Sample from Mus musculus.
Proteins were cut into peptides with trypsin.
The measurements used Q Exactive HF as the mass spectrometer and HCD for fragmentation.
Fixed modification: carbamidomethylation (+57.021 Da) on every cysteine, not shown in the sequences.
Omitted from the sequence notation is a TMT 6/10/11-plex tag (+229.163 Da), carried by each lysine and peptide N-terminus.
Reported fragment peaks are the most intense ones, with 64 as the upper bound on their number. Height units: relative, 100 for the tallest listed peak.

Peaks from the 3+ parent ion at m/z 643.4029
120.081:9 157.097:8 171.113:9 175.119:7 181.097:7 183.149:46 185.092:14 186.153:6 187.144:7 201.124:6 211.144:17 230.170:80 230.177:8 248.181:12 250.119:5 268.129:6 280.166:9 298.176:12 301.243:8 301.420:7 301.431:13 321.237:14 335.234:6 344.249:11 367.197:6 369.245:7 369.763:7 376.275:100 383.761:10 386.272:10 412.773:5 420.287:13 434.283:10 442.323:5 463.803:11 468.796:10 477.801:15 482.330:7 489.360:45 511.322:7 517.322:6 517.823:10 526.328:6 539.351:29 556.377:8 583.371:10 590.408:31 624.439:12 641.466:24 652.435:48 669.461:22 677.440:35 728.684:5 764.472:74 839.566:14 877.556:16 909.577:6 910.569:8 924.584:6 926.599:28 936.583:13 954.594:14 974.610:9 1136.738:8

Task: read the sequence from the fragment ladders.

The precursor has m/z 643.4029 and charge 3+, which gives a neutral mass of 1927.187 Da.

The y series goes from the C-terminus, and its starting value is water plus a proton (19.018):
y1 376.275: +357.257 = K(+229.16)
y2 489.360: +113.085 = L/I
y3 590.408: +101.048 = T
y4 677.440: +87.032 = S
y5 764.472: +87.032 = S
y6 877.556: +113.084 = L/I
y7 974.610: +97.054 = P
The whole peptide (MH+) lies 953.58 above the last y ion, matching residues left unassigned

b series, read from the N-terminus, beginning at a proton (1.007):
b1 386.272: +385.265 = R with the terminal +229.16
b3 556.377: +170.105 = a gap that may be A + V, or G + L/I (this step gives no order)
b4 669.461: +113.084 = L/I
b(n) 954.594: +285.133 = a gap that may be E + R, or V + W (this step gives no order)

These steps get as far as R[170.105]L[285.133]PLSSTLK, leaving the gaps open. L stands for leucine or isoleucine, which have the same mass.

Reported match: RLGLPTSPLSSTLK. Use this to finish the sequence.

LG weighs 170.106, for the gap of 170.105.
PTS weighs 285.132, for the gap of 285.133.
Total: 1927.187 Da calculated, 1927.187 Da from the precursor.

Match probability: 99%
Annotated peaks: 376.275: y1+; 230.170: intact tag; 764.472: y5+; 652.435: b4-NH3+; 183.149: int(LP-CO); 489.360: y2+; 677.440: y4+; 590.408: y3+; 539.351: b3-NH3+; 926.599: a7+; 641.466: a4+; 669.461: b4+; 211.144: int(LP); 877.556: y6+; 477.801: b7++; 954.594: b7+; 185.092: int(SP); 936.583: b7-H2O+; 298.176: int(SPL); 383.761: b5++; 386.272: b1+; 468.796: b7-H2O++; 434.283: b6++; 974.610: y7+; 171.113: int(LG); 280.166: int(SPL-H2O); 157.097: int(SP-CO); 556.377: b3+; 482.330: b2-NH3+; 335.234: b4++; 526.328: b8++; 201.124: int(LS); 517.322: b8-H2O++